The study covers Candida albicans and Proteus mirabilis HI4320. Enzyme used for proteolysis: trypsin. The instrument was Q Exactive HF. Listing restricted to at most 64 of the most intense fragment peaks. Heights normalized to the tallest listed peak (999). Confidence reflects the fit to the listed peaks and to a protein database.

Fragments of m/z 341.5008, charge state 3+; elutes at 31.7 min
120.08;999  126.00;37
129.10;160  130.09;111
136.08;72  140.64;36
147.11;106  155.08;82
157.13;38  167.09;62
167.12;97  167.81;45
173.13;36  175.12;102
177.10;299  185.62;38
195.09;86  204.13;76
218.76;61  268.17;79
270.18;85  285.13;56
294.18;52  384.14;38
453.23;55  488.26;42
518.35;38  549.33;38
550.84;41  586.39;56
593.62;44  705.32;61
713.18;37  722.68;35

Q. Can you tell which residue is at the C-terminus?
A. Lysine, written K.

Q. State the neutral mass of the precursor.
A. Using (m/z − 1.00728) × 3, the mass is 1021.481 Da.

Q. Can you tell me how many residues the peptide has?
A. 9 residues long.

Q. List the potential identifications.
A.
* GFLGC[Carbamidomethyl]GHFK (0.95)

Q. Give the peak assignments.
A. y_1 +K 147.11 | y_2 +F 294.18 | y_4 +GH 488.26 | y_6 +GC[Carbamidomethyl] 705.32 | y_1-H2O 129.10 | y_1-NH3 130.09 | a_2 177.10 | internal GH-CO 167.09 | internal GH 195.09 | internal HF 285.13 | imm(F) 120.08

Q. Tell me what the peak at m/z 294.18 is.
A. The peak at m/z 294.18 is y_2: the last 2 residues (FK), charge 1+.

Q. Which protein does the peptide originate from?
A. Uracil-DNA glycosylase (ung, B4F058, Proteus mirabilis), residues 196 to 204.